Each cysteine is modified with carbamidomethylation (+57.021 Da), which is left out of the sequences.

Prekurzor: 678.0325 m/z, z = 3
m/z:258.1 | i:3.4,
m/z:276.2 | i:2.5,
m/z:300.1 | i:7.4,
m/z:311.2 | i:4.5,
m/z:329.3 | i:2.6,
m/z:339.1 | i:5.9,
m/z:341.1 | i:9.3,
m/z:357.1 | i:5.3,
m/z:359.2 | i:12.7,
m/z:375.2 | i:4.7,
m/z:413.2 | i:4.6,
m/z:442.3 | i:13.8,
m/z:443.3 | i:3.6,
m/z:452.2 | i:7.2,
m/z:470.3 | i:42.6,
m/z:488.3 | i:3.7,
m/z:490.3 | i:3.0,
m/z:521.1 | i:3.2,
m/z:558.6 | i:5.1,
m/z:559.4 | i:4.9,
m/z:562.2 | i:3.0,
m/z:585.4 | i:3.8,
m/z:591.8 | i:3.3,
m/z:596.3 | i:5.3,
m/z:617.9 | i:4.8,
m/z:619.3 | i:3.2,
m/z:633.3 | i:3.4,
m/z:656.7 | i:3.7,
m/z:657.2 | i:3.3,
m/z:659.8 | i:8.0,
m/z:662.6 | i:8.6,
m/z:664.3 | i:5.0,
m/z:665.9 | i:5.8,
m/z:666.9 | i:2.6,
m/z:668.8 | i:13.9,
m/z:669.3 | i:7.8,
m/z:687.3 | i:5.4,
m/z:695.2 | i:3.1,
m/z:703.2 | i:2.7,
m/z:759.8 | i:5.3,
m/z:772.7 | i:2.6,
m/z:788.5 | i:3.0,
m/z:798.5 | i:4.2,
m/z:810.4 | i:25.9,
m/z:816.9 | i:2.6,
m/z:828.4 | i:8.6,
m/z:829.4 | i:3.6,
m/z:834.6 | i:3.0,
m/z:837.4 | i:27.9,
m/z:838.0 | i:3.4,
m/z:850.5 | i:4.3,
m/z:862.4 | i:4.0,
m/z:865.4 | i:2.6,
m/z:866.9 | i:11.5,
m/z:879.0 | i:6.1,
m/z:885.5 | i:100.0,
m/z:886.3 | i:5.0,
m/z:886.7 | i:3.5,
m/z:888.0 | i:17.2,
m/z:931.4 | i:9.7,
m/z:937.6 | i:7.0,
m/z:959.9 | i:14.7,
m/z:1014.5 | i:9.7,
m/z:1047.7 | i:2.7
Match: SAVTPTKLPADTYQALVEK, near certain, 99%
Chemical formula: C91H150N22O30; Calculated monoisotopic mass: 2031.0888 Da; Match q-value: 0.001; Termini: one end was not made by the enzyme
Marked peaks: 276.2: y2, 341.1: b4-H2O, 359.2: b4, 375.2: y3, 470.3: y4-H2O, 488.3: y4, 617.9: y11 2+, 687.3: y6, 798.5: b8, 837.4: y15 2+, 850.5: y7, 888.0: y16 2+, 937.6: y17 2+

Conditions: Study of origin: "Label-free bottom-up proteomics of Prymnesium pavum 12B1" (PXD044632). Sample source (organism): Prymnesium parvum. Recorded for this sample: strain: 12B1; material: lyophilized cell pellet; extract: tryptic peptides (urea/SDS lysate). Protease for the digest: trypsin. MS2 spectra: CID, acquired on Orbitrap Fusion. Fragment m/z values are accurate only to about 0.5.